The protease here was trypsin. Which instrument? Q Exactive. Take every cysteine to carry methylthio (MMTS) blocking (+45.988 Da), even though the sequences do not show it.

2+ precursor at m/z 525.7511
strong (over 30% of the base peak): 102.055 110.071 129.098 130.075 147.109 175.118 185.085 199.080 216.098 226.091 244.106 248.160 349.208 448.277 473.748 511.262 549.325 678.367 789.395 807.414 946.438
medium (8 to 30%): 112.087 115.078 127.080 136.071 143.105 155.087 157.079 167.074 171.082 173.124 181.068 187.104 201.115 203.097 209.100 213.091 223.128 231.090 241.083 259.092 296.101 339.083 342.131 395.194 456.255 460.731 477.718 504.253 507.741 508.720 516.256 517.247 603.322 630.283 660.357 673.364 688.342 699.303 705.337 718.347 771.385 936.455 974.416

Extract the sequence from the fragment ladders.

Precursor (2+) at m/z 525.7511: neutral mass 1049.488 Da.

From a start of water plus a proton (19.018), the y ions read from the C-terminal end:
y2 248.160: +229.142 = a mass that would fit K + T
y3 349.208: +101.048 = T
y4 448.277: +99.069 = V
y5 549.325: +101.048 = T
y6 678.367: +129.042 = E
y7 807.414: +129.047 = E
y8 936.455: +129.041 = E
Gap from the last y ion to MH+: 114.04 = N

Together the steps give NEEETVT(229.142 Da), with each open stretch written as its mass.

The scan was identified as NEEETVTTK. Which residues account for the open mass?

TK weighs 229.143, for the gap of 229.142.
Total: 1049.488 Da calculated, 1049.488 Da from the precursor.

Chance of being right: 0.99
Peaks accounted for: y7 = 807.414; a2 = 216.098; y3 = 349.208; y6 = 678.367; imm E = 102.055; y5 = 549.325; y2 = 248.160; y7-18 = 789.395; y4 = 448.277; y6-18 = 660.357; y8 = 936.455